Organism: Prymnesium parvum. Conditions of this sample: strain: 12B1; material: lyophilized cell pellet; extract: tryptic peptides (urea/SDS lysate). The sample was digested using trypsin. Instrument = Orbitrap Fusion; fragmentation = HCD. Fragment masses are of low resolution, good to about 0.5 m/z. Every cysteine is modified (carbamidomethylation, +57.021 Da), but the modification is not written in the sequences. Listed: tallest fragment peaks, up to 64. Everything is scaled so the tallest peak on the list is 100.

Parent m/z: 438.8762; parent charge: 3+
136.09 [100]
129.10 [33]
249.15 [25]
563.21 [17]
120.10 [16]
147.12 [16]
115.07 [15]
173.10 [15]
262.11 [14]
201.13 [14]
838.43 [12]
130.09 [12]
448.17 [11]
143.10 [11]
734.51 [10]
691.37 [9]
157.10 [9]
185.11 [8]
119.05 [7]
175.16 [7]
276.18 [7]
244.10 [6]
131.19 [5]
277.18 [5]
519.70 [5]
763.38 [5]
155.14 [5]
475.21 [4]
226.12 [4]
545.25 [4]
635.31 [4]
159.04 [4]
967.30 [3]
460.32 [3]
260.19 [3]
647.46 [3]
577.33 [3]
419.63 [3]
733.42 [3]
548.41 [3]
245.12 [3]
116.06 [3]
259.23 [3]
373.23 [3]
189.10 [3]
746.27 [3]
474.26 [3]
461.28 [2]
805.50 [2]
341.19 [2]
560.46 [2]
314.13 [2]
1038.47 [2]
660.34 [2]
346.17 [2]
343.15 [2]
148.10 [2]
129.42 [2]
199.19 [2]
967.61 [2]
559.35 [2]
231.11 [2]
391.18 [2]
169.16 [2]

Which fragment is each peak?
{"147.12": "y_1", "262.11": "y_2", "391.18": "y_3", "448.17": "y_4", "563.21": "y_5", "691.37": "y_6", "346.17": "y_6 2+", "838.43": "y_7", "419.63": "y_7 2+", "1038.47": "y_9", "519.70": "y_9 2+", "129.10": "y_1-H2O", "244.10": "y_2-H2O", "373.23": "y_3-H2O", "545.25": "y_5-H2O", "259.23": "b_2-H2O", "249.15": "a_2", "120.10": "F immonium", "136.09": "Y immonium"}

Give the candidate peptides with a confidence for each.
YLAEFKDGEDK
How sure: high, 99%